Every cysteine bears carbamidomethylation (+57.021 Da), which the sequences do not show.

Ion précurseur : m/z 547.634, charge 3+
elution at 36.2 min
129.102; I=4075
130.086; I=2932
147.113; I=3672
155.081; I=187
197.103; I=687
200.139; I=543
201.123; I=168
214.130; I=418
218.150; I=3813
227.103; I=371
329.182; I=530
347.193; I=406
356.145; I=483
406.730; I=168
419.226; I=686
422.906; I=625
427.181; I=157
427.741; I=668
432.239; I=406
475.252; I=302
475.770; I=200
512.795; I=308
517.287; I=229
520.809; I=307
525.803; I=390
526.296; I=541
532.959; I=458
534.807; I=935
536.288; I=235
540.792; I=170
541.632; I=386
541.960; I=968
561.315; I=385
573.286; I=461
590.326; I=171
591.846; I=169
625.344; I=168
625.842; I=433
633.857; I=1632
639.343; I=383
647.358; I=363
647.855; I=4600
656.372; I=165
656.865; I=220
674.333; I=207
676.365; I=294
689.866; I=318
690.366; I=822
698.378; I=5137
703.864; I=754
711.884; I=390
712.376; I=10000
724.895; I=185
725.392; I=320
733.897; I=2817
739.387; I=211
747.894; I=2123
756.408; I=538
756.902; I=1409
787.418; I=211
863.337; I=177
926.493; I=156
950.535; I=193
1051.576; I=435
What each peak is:
y1+: 147.11
y2+: 218.15
y3+: 347.19
y5+: 573.29
y6+: 674.33
y7+: 787.42
y9++: 540.79
y10++: 590.33
b2+: 214.13
b5+: 561.32
b6+: 698.38
b7++: 427.74
b9++: 534.81
b11++: 647.86
b12++: 712.38
b13++: 747.89
y1-H2O+: 129.10
y1-NH3+: 130.09
y2-H2O+: 200.14
y2-NH3+: 201.12
y3-H2O+: 329.18
y8-NH3+: 926.49
b2-NH3+: 197.10
b7-NH3++: 419.23
b8-NH3+: 950.54
b8-NH3++: 475.77
b9-NH3+: 1051.58
b9-H2O++: 525.80
b9-NH3++: 526.30
b11-NH3++: 639.34
b12-NH3++: 703.86
b13-NH3++: 739.39
prec-H2O+++: 541.63
prec-NH3+++: 541.96
internal PE: 227.10
internal PEE: 356.15
internal PEEA: 427.18
Interpretation: GRFTVHRITPEEAK, 0.99
Formula: C72H117N23O21
Intensity explained: 78%
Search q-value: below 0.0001
Protein: 40S ribosomal protein S4 (LOC113495374, A0A7E5VNH5)
Organism: Trichoplusia ni

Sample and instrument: Sample species: Trichoplusia ni. Sample details: strain: High Five cells; material: purified recombinant human UBR4/KCMF1/CALM1 complex with copurified insect proteins; extract: HisTrap affinity and size-exclusion purification. The digesting enzyme was trypsin. How were the spectra acquired? On Orbitrap Exploris 480, using HCD.